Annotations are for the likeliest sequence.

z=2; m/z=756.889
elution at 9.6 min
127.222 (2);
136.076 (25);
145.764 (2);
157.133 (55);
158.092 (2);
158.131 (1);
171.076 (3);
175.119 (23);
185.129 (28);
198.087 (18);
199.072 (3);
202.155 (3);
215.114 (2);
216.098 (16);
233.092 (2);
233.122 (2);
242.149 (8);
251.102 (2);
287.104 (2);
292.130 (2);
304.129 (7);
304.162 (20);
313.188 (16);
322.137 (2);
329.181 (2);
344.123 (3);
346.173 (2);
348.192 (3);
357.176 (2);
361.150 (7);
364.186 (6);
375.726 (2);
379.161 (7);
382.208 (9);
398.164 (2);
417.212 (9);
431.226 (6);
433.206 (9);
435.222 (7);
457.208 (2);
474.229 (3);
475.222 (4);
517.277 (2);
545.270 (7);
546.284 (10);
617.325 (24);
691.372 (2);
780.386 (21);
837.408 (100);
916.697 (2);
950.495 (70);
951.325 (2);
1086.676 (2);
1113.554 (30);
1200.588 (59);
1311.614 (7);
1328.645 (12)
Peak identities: y1 = 175.119 | y2 = 304.162 | y3 = 433.206 | y4 = 546.284 | y5 = 617.325 | y6 = 780.386 | y7 = 837.408 | y8 = 950.495 | y9 = 1113.554 | y10 = 1200.588 | y11 = 1328.645 | b2 = 185.129 | b3 = 313.188 | y1-NH3 = 158.092 | y11-NH3 = 1311.614 | b4-H2O = 382.208 | b5-H2O = 545.270 | a2 = 157.133 | internal QS-H2O = 198.087 | internal QS = 216.098 | internal SY-H2O = 233.092 | internal LQ = 242.149 | internal SY = 251.102 | internal GYA = 292.130 | internal LQS = 329.181 | internal SYL-H2O = 346.173 | internal YAL = 348.192 | internal QSY-H2O = 361.150 | internal SYL = 364.186 | internal QSY = 379.161 | Imm-Y = 136.076
Sequence: ALQSYLGYALEER [99%]
Modifications: none
Molecular formula: C68H105N17O22
Cleavages seen: 11 of 12
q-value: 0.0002

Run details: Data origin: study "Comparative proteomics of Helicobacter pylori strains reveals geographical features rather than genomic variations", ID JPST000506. Experimental condition: organism: Helicobacter pylori. The peptides come from proteins digested with trypsin.